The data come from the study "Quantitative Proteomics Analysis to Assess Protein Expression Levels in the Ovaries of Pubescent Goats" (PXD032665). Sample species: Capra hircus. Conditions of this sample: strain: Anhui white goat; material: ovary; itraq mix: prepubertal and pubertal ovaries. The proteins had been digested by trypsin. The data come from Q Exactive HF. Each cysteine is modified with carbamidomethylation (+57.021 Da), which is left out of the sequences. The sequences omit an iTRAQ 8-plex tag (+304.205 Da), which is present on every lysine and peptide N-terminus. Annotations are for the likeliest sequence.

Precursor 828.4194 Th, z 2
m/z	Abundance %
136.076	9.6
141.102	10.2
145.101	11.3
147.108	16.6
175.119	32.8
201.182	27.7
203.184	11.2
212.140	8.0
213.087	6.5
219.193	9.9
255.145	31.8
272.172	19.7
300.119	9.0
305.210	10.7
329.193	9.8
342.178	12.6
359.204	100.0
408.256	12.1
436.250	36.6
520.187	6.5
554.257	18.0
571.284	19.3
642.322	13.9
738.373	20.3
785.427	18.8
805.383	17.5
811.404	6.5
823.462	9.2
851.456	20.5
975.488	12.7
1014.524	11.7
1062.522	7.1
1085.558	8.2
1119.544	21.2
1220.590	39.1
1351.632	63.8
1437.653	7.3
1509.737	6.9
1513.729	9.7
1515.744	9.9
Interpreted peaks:
  175.12 y1
  272.17 y2
  359.20 y3
  571.28 y5
  642.32 y6
  805.38 y7
  975.49 y9
  1062.52 y10
  1119.54 y11
  1220.59 y12
  436.25 b1
  738.37 b5
  851.46 b6
  1014.52 b7
  1085.56 b8
  255.15 y2-NH3
  342.18 y3-NH3
  554.26 y5-NH3
  408.26 a1
  823.46 a6
  213.09 PD internal
  300.12 PDS internal
  136.08 immonium Y
Best hit: MTGSGIYAPDSPR
Reliability: near certain
Modified residues: only the fixed ones | Elemental formula: C64[13C]7H114N19[15N]O23S | Share of listed intensity explained: 67% | Bond coverage: 11 of 12 | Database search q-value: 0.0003 | Observed mass: 1654.824 Da | Residues whose order the peaks leave open: P9-D10